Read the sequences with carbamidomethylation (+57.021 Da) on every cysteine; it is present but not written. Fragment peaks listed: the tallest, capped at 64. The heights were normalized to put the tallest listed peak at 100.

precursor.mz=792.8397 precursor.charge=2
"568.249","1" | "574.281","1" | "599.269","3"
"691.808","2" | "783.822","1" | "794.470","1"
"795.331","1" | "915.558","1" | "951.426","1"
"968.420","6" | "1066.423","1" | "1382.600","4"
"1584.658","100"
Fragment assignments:
1584.658,parent
968.420,y7
1382.600,y11
691.808,y11^2
568.249,y4
783.822,parent-18^2
1066.423,y8-17
Peptide call: SDGEIDERDFMDR (strong, 90%)
Modifications: none
Backbone bonds with an ion: 3 of 12
Order taken from the database: S1-D2, G3-D6, E7-D9, F10-R13

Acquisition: Sample origin: Flavobacterium johnsoniae. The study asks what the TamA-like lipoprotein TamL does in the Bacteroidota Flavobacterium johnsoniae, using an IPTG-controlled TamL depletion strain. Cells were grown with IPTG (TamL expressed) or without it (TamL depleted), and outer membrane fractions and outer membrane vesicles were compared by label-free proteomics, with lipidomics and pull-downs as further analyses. Sample details: medium: CYE medium. Digestion protease: trypsin. Spectrometer: timsTOF Pro.